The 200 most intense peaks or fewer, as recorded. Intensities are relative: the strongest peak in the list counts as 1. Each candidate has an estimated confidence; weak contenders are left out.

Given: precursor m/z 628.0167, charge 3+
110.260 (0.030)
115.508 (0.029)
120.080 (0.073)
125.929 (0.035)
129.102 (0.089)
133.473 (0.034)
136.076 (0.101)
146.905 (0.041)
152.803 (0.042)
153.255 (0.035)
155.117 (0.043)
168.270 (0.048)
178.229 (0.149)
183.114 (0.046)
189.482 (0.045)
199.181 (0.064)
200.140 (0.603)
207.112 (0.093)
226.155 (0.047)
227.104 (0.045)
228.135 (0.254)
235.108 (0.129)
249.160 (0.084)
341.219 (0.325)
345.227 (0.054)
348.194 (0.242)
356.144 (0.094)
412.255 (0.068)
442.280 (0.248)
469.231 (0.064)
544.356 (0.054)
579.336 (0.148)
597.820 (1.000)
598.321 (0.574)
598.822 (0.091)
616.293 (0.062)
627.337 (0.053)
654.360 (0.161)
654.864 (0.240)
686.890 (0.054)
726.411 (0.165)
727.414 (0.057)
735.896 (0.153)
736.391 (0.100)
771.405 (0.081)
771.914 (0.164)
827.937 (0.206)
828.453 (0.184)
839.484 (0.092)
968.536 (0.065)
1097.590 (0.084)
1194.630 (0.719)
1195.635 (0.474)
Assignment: NLLAYLPEELFHPLGR
Assignment confidence: confident, 99%
Chemical formula: C89H136N22O23
Theoretical neutral mass: 1881.0149 Da
Cleavages seen: 12 of 15
Peptide ends: one end was not made by the enzyme
Order not shown by the fragments: N1-L2, L14-R16
Peak identities: imm F (120.080), imm Y (136.076), a2 (200.140), int. AY-CO (207.112), int. PE (227.104), b2 (228.135), int. AY (235.108), b3 (341.219), y3 (345.227), int. LAY (348.194), int. PEE (356.144), b4 (412.255), y4 (442.280), int. LPEE (469.231), y5 (579.336), y10++ (597.820), y10++ isotope (598.321), y10++ 2nd isotope (598.822), y11++ (654.360), y11++ isotope (654.864), y6 (726.411), y6 isotope (727.414), y12++ (735.896), y12++ isotope (736.391), y13++ (771.405), y14++ (827.937), y7 (839.484), y8 (968.536), y9 (1097.590), y10 (1194.630), y10 isotope (1195.635)

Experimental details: The digestion used trypsin. Instrument used: Orbitrap Fusion Lumos. Fragmentation used: HCD.